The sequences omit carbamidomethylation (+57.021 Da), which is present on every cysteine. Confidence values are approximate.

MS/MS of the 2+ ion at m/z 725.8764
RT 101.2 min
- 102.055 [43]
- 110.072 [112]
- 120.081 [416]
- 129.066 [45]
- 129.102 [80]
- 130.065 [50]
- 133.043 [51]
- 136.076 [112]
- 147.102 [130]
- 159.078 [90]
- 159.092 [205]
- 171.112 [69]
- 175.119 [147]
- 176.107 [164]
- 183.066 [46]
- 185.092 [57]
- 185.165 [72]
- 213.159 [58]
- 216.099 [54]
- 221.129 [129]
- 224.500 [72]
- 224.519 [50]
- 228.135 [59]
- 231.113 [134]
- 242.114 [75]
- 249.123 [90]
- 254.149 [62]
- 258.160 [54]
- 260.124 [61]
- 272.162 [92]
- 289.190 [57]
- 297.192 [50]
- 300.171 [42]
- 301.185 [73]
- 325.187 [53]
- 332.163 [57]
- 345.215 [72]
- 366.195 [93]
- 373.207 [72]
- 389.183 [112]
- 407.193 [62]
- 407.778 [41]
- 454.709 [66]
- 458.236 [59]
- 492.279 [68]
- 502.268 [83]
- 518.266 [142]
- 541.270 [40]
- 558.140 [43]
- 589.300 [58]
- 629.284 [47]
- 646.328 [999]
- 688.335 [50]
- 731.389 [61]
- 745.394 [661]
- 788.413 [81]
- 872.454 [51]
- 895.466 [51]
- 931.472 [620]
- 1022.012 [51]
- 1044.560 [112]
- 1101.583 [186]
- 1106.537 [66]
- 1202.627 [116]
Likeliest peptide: FTTGLWVGAGANTR
ID confidence: firm
Other candidates: -
Modified residues: none
Molecular formula: C65H99N19O19
Calculated monoisotopic mass: 1449.7365 Da
Error: +1.2 ppm
Intensity explained: 71%
Bond coverage: 9 of 13
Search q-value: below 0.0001
Protein's organism: Chlamydomonas reinhardtii
Observed mass: 1449.738 Da
Assigned peaks: 120.08 (immonium F) | 129.07 (int(GA)) | 159.08 (int(TG)) | 159.09 (immonium W) | 171.11 (int(GL)) | 175.12 (y1) | 216.10 (int(NT)) | 221.13 (a2) | 228.14 (int(VGA)) | 231.11 (b2-H2O) | 242.11 (int(TTG-H2O)) | 249.12 (b2) | 254.15 (int(TGL-H2O)) | 258.16 (y2-H2O) | 260.12 (int(TTG)) | 272.16 (int(TGL)) | 300.17 (int(LW)) | 332.16 (b3-H2O) | 373.21 (y8^2+) | 389.18 (b4-H2O) | 407.19 (b4) | 458.24 (int(TGLW)) | 502.27 (b5-H2O) | 518.27 (y5) | 589.30 (y6) | 646.33 (y7) | 688.34 (b6-H2O) | 745.39 (y8) | 931.47 (y9) | 1044.56 (y10) | 1101.58 (y11) | 1202.63 (y12)

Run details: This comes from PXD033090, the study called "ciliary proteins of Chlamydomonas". Species sampled: Chlamydomonas reinhardtii. Sample details: strain: 21gr (CC-1690, mt+); genotype: wild type; material: cilia. Peptides were generated by digestion with trypsin. MS/MS on Q Exactive HF, fragmentation by HCD.